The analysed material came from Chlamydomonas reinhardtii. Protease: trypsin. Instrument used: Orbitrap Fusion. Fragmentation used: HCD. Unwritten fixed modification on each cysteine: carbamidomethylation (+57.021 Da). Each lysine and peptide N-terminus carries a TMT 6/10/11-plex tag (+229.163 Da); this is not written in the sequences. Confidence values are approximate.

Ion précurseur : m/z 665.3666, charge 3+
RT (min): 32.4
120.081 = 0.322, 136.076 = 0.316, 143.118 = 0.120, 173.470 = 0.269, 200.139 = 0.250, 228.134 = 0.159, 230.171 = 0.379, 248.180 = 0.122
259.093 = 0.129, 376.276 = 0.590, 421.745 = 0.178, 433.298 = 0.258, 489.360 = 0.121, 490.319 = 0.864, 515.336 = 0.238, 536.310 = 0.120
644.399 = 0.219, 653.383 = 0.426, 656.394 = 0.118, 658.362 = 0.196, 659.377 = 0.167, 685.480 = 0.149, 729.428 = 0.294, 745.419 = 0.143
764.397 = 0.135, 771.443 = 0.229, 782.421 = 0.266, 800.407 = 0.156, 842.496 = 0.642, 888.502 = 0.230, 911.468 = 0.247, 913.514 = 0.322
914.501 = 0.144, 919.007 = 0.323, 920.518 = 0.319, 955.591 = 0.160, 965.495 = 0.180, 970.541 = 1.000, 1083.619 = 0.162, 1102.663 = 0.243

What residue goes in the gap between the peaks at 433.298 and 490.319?
The gap comes to 57.021. The residue that fits is glycine (G), residue mass 57.021.

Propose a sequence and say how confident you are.
1) IGEELAAGIEEYGGK [99%]

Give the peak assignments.
970.541 is b8; 490.319 is y3; 376.276 is y1; 653.383 is y4; 230.171 is tag ion; 913.514 is b7; 136.076 is imm. Y; 782.421 is y5; 433.298 is y2; 911.468 is y6; 771.443 is b5; 658.362 is b4; 1083.619 is b9; 259.093 is internal EE

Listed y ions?
y1, y2, y3, y4, y5 and y6.

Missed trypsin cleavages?
There are none.

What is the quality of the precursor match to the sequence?
The theoretical m/z is 665.3664, which gives an error of +0.3 ppm.